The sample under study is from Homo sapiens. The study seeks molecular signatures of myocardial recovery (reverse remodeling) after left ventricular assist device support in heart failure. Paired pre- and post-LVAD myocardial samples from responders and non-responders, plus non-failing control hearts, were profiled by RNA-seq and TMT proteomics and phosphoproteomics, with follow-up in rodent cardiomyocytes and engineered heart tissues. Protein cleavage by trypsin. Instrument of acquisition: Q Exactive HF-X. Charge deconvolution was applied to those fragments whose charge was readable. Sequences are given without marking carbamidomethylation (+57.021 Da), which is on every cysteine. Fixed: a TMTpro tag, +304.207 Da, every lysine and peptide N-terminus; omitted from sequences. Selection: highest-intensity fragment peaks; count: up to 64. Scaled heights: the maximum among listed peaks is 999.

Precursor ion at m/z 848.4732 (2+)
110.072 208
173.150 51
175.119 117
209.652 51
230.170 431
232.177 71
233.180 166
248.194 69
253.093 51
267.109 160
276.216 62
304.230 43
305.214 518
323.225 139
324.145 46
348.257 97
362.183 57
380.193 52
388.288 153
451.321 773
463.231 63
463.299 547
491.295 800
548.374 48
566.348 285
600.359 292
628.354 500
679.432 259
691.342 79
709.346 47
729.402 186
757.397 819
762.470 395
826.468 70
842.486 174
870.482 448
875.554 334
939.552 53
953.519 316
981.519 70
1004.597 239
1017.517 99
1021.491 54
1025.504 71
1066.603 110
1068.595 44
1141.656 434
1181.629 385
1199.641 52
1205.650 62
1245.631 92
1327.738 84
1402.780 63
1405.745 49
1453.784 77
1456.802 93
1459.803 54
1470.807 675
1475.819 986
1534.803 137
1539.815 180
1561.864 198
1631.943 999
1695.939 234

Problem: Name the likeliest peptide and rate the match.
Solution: WHELM(ox)LDK (confident)

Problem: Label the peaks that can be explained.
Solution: 110.072 (immonium H) | 305.214 (whole tag) | 362.183 (internal-HEL-H2O) | 380.193 (internal-HEL) | 451.321 (y1) | 463.299 (a1) | 491.295 (b1) | 566.348 (y2) | 600.359 (a2) | 628.354 (b2) | 679.432 (y3) | 729.402 (a3) | 757.397 (b3) | 762.470 (y4-CH4SO) | 826.468 (y4) | 842.486 (a4) | 870.482 (b4) | 875.554 (y5-CH4SO) | 939.552 (y5) | 953.519 (b5-CH4SO) | 1004.597 (y6-CH4SO) | 1017.517 (b5) | 1066.603 (b6-CH4SO) | 1068.595 (y6) | 1141.656 (y7-CH4SO) | 1181.629 (b7-CH4SO) | 1205.650 (y7) | 1245.631 (b7) | 1695.939 (prec)

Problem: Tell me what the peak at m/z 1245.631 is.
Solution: The signal at m/z 1245.631 corresponds to b7, namely the first 7 residues (WHELMLD), charge 1+.

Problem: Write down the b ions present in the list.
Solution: b1, b2, b3, b4, b5 and b7.

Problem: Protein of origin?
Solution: Acid ceramidase (ASAH1, Q13510), residues 62 to 69.